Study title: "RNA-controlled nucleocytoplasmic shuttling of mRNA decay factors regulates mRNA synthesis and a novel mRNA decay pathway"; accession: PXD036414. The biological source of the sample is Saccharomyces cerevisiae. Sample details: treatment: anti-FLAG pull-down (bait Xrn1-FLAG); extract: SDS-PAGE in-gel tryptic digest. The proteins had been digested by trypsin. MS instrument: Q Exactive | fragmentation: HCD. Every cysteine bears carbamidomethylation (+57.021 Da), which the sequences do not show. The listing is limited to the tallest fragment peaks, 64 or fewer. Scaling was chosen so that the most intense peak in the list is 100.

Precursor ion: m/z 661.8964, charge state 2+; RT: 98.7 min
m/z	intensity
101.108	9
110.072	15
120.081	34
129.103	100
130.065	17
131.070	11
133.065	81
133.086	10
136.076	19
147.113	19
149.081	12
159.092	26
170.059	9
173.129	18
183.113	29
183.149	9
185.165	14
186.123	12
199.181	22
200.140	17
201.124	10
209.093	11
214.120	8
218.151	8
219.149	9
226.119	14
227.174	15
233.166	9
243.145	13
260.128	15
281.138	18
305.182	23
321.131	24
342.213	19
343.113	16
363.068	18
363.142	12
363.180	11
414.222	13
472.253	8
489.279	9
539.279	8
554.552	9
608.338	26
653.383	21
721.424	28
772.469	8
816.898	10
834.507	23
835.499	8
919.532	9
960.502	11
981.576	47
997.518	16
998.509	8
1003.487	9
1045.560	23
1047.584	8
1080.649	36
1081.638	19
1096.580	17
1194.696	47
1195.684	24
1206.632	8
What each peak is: 147.113 y1, 218.151 y2, 305.182 y3, 608.338 y6, 721.424 y7, 834.507 y8, 981.576 y9, 1080.649 y10, 1194.696 y11, 243.145 b2, 342.213 b3, 489.279 b4, 772.469 b7, 919.532 b8, 129.103 y1-H2O, 200.140 y2-H2O, 201.124 y2-NH3, 226.119 b2-NH3, 472.253 b4-NH3, 101.108 a1, 653.383 precursor-NH3++, 120.081 imm. F
Top hit: KNVFLLGFVSAK, very high, 99%
PTMs: none; Monoisotopic mass: 1321.7758 Da; Precursor error: +1.8 ppm; Matched intensity: 44%; Cleavages seen: 11 of 11; Protein match: ATP-dependent helicase NAM7 (NAM7, P30771); Protein positions: 128-139; Species: Saccharomyces cerevisiae; Precursor neutral mass: 1321.778 Da; Order not fixed by the main ion series: none